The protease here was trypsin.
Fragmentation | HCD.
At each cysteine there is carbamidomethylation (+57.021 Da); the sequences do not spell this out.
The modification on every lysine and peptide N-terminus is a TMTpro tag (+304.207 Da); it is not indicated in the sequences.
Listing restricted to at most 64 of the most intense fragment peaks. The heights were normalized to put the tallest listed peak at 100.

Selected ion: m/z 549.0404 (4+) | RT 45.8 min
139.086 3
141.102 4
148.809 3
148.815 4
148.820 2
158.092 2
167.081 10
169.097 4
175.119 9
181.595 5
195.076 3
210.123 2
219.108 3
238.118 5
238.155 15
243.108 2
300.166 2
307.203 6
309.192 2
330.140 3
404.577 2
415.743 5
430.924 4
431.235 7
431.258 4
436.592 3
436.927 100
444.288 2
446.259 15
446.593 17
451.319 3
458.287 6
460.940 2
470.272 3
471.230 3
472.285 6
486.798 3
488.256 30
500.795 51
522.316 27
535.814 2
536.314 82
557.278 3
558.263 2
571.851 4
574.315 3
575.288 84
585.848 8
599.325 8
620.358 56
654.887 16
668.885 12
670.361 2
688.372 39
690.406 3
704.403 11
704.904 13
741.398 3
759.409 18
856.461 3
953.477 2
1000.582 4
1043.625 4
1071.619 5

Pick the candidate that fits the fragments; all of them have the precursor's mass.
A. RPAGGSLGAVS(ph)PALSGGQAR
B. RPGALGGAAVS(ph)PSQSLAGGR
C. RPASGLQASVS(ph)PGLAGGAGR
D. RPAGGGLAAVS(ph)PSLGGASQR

Candidate A, RPAGGSLGAVS(ph)PALSGGQAR. Ion types: b and y; matched: 14 for A, 2 for B, 2 for C and 3 for D.

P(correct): 99%
Annotated peaks: 175.119 y1, 431.235 y4, 488.256 y5, 575.288 y6, 688.372 y7, 759.409 y8, 856.461 y9, 415.743 b6^2, 472.285 b7^2, 1000.582 b8, 500.795 b8^2, 1071.619 b9, 536.314 b9^2, 585.848 b10^2, 158.092 y1-17, 471.230 y5-17, 557.278 y6-18, 558.263 y6-17, 670.361 y7-18, 741.398 y8-18, 620.358 b11-98^2, 668.885 b12-98^2, 704.403 b13-98^2, 1043.625 a9, 141.102 internal-PA-28, 169.097 internal-PA, 243.108 internal-GGQ, 330.140 internal-SGGQ, 704.904 b13-98^2+i